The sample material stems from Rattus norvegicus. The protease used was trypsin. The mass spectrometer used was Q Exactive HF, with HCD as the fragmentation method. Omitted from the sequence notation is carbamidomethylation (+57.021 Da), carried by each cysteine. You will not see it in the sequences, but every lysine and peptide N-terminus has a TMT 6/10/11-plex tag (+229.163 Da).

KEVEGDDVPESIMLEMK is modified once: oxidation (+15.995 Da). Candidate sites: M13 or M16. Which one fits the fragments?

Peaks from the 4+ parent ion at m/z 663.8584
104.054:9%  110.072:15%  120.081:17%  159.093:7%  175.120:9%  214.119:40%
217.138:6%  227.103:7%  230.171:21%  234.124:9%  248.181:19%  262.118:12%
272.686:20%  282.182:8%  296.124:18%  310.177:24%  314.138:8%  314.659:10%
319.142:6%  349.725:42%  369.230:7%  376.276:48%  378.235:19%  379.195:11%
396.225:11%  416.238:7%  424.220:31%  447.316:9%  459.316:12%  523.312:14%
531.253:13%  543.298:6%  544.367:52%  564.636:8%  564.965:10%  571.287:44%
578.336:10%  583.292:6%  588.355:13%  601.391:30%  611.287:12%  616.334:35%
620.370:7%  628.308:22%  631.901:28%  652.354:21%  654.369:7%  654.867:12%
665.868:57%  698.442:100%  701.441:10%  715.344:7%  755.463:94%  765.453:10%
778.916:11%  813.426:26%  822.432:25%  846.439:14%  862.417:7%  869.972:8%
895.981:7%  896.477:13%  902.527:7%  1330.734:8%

When tested against y2 at 523.312 and y3 at 652.354, the placement at M16 holds and the placement at M13 does not. Site: M16. Peptide: KEVEGDDVPESIMLEM(+15.99)K.

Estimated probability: 0.99
Annotation: 104.05 = imm M; 230.17 = intact tag; 296.12 = int PES-H2O; 314.14 = int PES; 376.28 = y1; 459.32 = y2-CH4SO; 523.31 = y2; 588.36 = y3-CH4SO; 616.33 = b7 2+; 652.35 = y3; 665.87 = b8 2+; 701.44 = y4-CH4SO; 778.92 = b10 2+; 813.43 = b11-H2O 2+; 822.43 = b11 2+; 869.97 = b12-H2O 2+; 896.48 = y5; 1330.73 = b8